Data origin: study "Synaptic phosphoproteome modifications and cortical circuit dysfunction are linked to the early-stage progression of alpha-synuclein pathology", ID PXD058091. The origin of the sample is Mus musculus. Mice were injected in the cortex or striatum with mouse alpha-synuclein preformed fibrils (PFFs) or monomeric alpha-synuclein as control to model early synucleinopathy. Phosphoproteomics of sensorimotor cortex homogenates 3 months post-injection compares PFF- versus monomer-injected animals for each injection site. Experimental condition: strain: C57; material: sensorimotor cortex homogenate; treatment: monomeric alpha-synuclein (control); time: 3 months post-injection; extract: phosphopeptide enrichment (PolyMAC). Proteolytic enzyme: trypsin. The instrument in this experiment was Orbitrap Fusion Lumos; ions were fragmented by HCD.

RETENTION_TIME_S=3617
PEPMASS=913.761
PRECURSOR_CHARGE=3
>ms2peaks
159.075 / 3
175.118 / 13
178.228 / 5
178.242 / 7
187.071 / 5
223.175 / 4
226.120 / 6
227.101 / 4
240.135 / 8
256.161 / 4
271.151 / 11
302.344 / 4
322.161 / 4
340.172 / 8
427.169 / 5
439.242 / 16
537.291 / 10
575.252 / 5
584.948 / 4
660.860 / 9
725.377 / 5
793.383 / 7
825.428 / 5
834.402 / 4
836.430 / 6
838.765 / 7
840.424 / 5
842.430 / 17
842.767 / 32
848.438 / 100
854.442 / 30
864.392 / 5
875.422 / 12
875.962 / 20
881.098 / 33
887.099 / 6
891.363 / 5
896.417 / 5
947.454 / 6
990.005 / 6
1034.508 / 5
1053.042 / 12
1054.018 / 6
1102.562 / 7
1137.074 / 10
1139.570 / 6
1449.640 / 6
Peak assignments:
y1	175.12
b2	271.15
b3-H3PO4	340.17
y7^2+	439.24
y4	537.29
y12^2+	660.86
y13^2+	725.38
y16^2+	875.96
parent-H3PO4^3+	881.10
b8-H3PO4	891.36
y18^2+	990.01
y20-H3PO4^2+	1053.04
y21-H3PO4^2+	1102.56
Top candidate: RNS[Phospho]VGS[Phospho]LDSTIEGSVISSPRPHQR (confidence 90%)
Formula: C106H181N37O44P2
Calculated monoisotopic mass: 2738.2538 Da
Bond coverage: 8 of 23
Source protein: IQ motif and SEC7 domain-containing protein 2 (Iqsec2, Q5DU25)
Species: Mus musculus